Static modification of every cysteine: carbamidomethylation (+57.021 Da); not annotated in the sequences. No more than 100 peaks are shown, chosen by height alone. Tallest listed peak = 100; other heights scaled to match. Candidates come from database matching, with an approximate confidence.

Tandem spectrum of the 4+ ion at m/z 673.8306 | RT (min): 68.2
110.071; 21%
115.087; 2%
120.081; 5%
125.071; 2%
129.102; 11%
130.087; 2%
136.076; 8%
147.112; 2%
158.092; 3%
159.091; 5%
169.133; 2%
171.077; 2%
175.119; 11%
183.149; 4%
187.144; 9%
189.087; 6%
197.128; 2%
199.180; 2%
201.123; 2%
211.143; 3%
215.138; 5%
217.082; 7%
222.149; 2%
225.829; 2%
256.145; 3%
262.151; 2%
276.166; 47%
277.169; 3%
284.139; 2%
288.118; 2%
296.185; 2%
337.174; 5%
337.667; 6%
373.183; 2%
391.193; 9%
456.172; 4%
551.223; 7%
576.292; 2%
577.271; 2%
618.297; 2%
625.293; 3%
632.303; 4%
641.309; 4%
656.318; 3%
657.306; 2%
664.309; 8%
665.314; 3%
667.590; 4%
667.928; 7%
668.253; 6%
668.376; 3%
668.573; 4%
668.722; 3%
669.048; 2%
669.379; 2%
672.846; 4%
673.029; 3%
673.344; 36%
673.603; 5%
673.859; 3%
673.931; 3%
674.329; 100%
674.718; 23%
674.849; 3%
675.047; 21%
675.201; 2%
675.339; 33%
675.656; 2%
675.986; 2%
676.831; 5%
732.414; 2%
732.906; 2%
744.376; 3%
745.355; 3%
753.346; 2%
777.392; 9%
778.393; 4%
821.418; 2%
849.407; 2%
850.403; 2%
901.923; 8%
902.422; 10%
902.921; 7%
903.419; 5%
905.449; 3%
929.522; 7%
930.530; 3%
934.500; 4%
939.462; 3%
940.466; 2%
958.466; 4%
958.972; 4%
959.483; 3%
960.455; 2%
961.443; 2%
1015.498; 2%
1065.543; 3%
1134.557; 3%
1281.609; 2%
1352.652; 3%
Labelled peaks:
| m/z | ion |
|---|---|
| 175.119 | y1 +R |
| 262.151 | y2 +S |
| 551.223 | y4 +CE |
| 664.309 | y5 +L |
| 777.392 | y6 +L |
| 391.193 | b3 +KDF |
| 901.923 | b15^2+ |
| 958.466 | b16^2+ +I |
| 158.092 | y1-NH3 |
| 373.183 | b3-H2O |
| 120.081 | immonium F |
| 665.314 | y5 13C |
| 778.393 | y6 13C |
| 902.422 | b15^2+ 13C |
| 902.921 | b15^2+ 13C2 |
| 903.419 | b15^2+ 13C3 |
| 958.972 | b16^2+ 13C |
Plausible peptides: {"KDFLSCRPTEIPENDILLCESR": "strong"}
Modifications: only the fixed ones; Formula: C114H186N32O39S2; Monoisotopic mass: 2691.2996 Da; Explained intensity: 16%; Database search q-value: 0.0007; Protein match: Protein polybromo-1 (PBRM1, Q86U86); Taxon: Homo sapiens; Measured neutral mass: 2691.293 Da; Cleavage: one end was not made by the enzyme; Residues whose order the peaks leave open: K1-F3, L4-D15, C19-E20

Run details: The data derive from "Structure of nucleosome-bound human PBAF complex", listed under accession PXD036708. Derived from Homo sapiens. PBAF (expressed in Expi293F cells) mixed 1:1 with acetylated nucleosome plus ADP-BeF3, cross-linked with DSS, acetone precipitated, reduced, alkylated, trypsin digested, C18 desalted; EASY-nLC, Q Exactive DDA, pLink2 analysis. Digestion was done with trypsin. Fragmentation was carried out by HCD, with Q Exactive as the instrument.